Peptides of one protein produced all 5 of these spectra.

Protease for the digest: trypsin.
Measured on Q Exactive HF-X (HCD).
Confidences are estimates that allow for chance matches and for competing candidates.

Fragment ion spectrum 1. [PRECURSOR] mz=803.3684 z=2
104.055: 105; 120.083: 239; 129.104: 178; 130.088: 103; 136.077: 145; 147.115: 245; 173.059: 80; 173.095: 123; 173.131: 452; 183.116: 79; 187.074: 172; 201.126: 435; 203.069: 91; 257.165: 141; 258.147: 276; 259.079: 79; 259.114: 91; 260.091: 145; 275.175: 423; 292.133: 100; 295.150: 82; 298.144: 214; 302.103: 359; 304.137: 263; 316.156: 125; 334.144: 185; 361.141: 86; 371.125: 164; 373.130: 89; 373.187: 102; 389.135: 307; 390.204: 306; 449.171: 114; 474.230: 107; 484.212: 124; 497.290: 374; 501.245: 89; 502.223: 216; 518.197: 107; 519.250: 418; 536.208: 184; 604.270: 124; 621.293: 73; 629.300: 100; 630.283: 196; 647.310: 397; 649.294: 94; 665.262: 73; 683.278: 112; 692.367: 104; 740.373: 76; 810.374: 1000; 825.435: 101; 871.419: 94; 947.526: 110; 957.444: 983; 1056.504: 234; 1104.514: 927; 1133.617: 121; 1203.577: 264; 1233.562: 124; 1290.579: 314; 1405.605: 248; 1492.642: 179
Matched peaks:
* 147.115 = y1 +K
* 275.175 = y2 +Q
* 390.204 = y3 +D
* 519.250 = y4 +E
* 647.310 = y5 +Q
* 810.374 = y6 +Y
* 957.444 = y7 +F
* 1104.514 = y8 +F
* 1233.562 = y9 +E
* 1290.579 = y10 +G
* 1405.605 = y11 +D
* 1492.642 = y12 +S
* 201.126 = b2 +LS
* 316.156 = b3 +D
* 502.223 = b5 +GE
* 649.294 = b6 +F
* 129.104 = y1-H2O
* 130.088 = y1-NH3
* 257.165 = y2-H2O
* 258.147 = y2-NH3
* 629.300 = y5-H2O
* 630.283 = y5-NH3
* 183.116 = b2-H2O
* 298.144 = b3-H2O
* 484.212 = b5-H2O
* 173.131 = a2
* 474.230 = a5
* 621.293 = a6
* 173.059 = DG internal
* 187.074 = GE internal
* 203.069 = SD internal
* 260.091 = SDG internal
* 292.133 = YQ internal
* 295.150 = FF internal
* 302.103 = DGE internal
* 334.144 = GEF internal
* 389.135 = SDGE internal
* 449.171 = DGEF internal
* 536.208 = YQED internal
* 120.083 = Imm-F
* 136.077 = Imm-Y
Possible peptides:
#1 LSDGEFFYQEDQK 0.99
Probable second peptide in the scan: TAMVFGQMNEPPGAR/2 at m/z 803.39, with b2 173.095, b3 304.137, y5 497.290, y8 871.419, y10 1056.504, y11 1203.577

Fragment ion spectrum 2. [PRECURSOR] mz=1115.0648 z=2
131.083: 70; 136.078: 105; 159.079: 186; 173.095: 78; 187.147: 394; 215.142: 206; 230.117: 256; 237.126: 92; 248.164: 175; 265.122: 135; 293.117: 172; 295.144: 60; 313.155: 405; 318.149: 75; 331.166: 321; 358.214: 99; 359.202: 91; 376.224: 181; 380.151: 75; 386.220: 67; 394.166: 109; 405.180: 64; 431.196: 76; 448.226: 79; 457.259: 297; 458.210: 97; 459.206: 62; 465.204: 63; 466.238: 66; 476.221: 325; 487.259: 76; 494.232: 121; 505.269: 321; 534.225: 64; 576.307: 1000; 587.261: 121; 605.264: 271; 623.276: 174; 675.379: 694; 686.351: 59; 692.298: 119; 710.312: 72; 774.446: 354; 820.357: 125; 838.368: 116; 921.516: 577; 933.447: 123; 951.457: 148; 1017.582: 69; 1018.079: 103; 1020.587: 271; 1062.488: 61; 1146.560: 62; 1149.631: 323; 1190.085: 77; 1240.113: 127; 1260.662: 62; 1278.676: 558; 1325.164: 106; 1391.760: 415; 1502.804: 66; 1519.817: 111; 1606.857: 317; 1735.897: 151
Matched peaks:
* 248.164 = y2 +TK
* 376.224 = y3 +Q
* 505.269 = y4 +E
* 576.307 = y5 +A
* 675.379 = y6 +V
* 774.446 = y7 +V
* 921.516 = y8 +F
* 1020.587 = y9 +V
* 1149.631 = y10 +E
* 1278.676 = y11 +E
* 1391.760 = y12 +L
* 1519.817 = y13 +Q
* 1606.857 = y14 +S
* 1735.897 = y15 +E
* 159.079 = b2 +SA
* 230.117 = b3 +A
* 331.166 = b4 +T
* 494.232 = b5 +Y
* 623.276 = b6 +E
* 710.312 = b7 +S
* 838.368 = b8 +Q
* 951.457 = b9 +L
* 358.214 = y3-H2O
* 359.202 = y3-NH3
* 487.259 = y4-H2O
* 1260.662 = y11-H2O
* 1502.804 = y13-NH3
* 313.155 = b4-H2O
* 476.221 = b5-H2O
* 605.264 = b6-H2O
* 692.298 = b7-H2O
* 820.357 = b8-H2O
* 933.447 = b9-H2O
* 1062.488 = b10-H2O
* 131.083 = a2
* 466.238 = a5
* 173.095 = AT internal
* 237.126 = TY-CO internal
* 265.122 = TY internal
* 293.117 = YE internal
* 380.151 = YES internal
* 394.166 = TYE internal
* 465.204 = ATYE internal
* 136.078 = Imm-Y
Possible peptides:
#1 SAATYESQLEEVFVVAEQTK 0.99

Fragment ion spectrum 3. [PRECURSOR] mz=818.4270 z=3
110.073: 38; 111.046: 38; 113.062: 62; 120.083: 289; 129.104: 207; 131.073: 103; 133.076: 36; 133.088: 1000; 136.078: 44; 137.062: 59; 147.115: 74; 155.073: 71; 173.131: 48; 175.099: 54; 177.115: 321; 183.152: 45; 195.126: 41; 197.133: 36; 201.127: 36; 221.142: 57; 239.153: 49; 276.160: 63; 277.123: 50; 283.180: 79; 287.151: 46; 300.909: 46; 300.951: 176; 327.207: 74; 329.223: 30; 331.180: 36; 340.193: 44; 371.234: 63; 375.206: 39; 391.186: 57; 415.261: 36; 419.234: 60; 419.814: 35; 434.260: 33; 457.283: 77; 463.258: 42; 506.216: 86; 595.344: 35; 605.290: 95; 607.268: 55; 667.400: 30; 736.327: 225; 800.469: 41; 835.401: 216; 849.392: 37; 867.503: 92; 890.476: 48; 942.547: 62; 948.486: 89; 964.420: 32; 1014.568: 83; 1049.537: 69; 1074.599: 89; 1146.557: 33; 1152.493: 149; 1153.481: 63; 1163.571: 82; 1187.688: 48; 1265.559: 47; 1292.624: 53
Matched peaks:
* 147.115 = y1 +K
* 276.160 = y2 +E
* 391.186 = y3 +D
* 506.216 = y4 +D
* 605.290 = y5 +V
* 736.327 = y6 +M
* 835.401 = y7 +V
* 948.486 = y8 +L
* 1049.537 = y9 +T
* 1163.571 = y10 +N
* 1292.624 = y11 +E
* 201.127 = b2 +SL
* 329.223 = b3 +K
* 457.283 = b4 +Q
* 867.503 = b8
* 434.260 = b8²⁺
* 1014.568 = b9 +F
* 129.104 = y1-H2O
* 1146.557 = y10-NH3
* 173.131 = a2
* 340.193 = PIE internal
* 120.083 = Imm-F
Possible peptides:
#1 SLKQPIEAFFENTLVMVDDEK 0.99
Probable second peptide in the scan: YKELQDIIAILGMDEISDEEK/3 at m/z 818.09, with y5 607.268, y7 849.392, b7 890.476, y8 964.420, b9 1074.599, y10 1152.493, b10 1187.688

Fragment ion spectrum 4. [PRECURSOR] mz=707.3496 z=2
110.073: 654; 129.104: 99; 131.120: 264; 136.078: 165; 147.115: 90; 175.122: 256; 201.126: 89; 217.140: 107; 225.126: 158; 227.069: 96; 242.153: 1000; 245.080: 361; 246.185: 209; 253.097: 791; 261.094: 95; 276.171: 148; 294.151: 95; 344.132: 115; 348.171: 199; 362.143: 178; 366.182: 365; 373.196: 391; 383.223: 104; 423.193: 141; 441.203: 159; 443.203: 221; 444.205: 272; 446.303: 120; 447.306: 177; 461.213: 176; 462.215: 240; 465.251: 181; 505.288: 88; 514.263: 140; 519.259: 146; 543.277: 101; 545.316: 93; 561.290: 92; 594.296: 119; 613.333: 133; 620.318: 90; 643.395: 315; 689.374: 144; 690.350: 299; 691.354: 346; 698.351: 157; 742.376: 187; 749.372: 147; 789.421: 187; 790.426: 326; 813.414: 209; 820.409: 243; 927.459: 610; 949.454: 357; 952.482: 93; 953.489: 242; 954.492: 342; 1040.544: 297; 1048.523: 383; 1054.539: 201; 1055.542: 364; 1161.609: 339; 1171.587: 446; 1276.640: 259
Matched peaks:
* 175.122 = y1 +R
* 276.171 = y2 +T
* 519.259 = y5 +GGE
* 749.372 = y7 +MV
* 820.409 = y8 +A
* 949.454 = y9 +E
* 1048.523 = y10 +V
* 1161.609 = y11 +I
* 1276.640 = y12 +D
* 253.097 = b2 +HD
* 366.182 = b3 +I
* 465.251 = b4 +V
* 594.296 = b5 +E
* 348.171 = b3-H2O
* 698.351 = p-H2O²⁺
* 110.073 = Imm-H
Possible peptides:
#1 HDIVEAMVGGETR 0.90
Probable second peptide in the scan: LQMINAEVMAHR/2 at m/z 706.87, with b2 242.153, b3 373.196, y3 383.223, y4 514.263, y5 613.333, y6 742.376, y7 813.414, y8 927.459, y9 1040.544, y10 1171.587

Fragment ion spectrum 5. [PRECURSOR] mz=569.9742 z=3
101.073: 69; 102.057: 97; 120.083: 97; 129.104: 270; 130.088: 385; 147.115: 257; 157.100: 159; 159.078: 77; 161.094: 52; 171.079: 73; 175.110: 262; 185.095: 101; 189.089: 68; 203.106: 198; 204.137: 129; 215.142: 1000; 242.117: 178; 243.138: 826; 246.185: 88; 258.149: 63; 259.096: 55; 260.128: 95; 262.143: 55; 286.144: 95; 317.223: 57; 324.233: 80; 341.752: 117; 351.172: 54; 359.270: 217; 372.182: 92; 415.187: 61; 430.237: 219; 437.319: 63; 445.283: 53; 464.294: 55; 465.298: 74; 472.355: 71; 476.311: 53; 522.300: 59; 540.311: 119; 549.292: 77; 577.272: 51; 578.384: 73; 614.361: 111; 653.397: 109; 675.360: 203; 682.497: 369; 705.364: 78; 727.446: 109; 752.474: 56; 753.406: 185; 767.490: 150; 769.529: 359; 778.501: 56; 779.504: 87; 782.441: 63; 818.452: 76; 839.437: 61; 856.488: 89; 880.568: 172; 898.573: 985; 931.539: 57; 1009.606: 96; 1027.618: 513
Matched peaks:
* 147.115 = y1 +K
* 262.143 = y2 +D
* 577.272 = y4 +EW
* 705.364 = y5 +K
* 818.452 = y6 +L
* 931.539 = y7 +L
* 675.360 = y11²⁺
* 753.406 = y13²⁺ +GV
* 203.106 = b2 +TT
* 260.128 = b3 +G
* 129.104 = y1-H2O
* 130.088 = y1-NH3
* 185.095 = b2-H2O
* 242.117 = b3-H2O
* 175.110 = a2
* 258.149 = TGV internal
* 102.057 = Imm-E
Possible peptides:
#1 TTGVSTTELLKEWDK 0.99

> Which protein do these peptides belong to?
Glycine--tRNA ligase beta subunit (glyS, A0A1D2LCX4, Brochothrix thermosphacta).

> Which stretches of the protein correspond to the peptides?
TTGVSTTELLKEWDK (121-135), SAATYESQLEEVFVVAEQTK (198-217), LSDGEFFYQEDQK (323-335), HDIVEAMVGGETR (546-558), SLKQPIEAFFENTLVMVDDEK (640-660).

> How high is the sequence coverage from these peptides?
Coverage: 82 of 688 residues, 12%.